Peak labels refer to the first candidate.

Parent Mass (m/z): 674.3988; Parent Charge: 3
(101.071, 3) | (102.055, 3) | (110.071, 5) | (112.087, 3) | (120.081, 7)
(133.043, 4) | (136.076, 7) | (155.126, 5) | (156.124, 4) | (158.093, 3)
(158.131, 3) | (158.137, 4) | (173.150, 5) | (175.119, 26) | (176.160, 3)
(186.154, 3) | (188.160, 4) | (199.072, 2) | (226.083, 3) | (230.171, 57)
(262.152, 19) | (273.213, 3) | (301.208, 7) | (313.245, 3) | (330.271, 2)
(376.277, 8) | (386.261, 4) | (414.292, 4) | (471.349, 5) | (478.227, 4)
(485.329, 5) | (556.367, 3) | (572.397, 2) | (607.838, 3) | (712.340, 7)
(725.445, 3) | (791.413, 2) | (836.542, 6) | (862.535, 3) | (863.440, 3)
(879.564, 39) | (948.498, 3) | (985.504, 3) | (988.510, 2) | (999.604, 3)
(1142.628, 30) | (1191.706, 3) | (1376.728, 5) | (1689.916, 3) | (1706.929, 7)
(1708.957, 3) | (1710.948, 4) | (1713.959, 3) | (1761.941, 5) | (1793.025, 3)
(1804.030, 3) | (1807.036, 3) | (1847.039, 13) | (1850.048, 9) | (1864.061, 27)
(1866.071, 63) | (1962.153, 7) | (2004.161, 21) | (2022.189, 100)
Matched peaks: 175.119: y1, 879.564: y5, 1142.628: b6, 1376.728: b8, 158.093: y1-17, 862.535: y5-17, 112.087: Imm-R-17, 136.076: Imm-Y, 230.171: whole tag
Best candidate: (+229.16)-GK(+229.16)GYYDAYLK(+229.16)R
Assignment confidence: fairly confident, 90%
Runners-up: none in contention
Chemical formula: C86[13C]12H152N19[15N]3O23
Calculated monoisotopic mass: 2020.1714 Da
Precursor mass error: +1.6 ppm
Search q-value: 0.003
Measured neutral mass: 2020.175 Da
Stretches of unproven order: G1-D6, A7-Y8, L9-K10

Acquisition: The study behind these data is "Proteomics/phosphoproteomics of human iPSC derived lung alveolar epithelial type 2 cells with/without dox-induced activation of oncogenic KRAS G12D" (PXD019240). Sample source (organism): Homo sapiens. Sample conditions: strain: iPSC line with NKX2-1 GFP and SFTPC tdTomato reporters; material: iPSC-derived alveolar epithelial type 2 cells; genotype: doxycycline-inducible KRAS G12D in AAVS1; extract: whole proteome; tmt mix: doxycycline vs vehicle. The peptides come from proteins digested with trypsin. MS/MS acquired on Q Exactive HF-X. Fragments with a clear isotope pattern were recalculated as singly charged ions.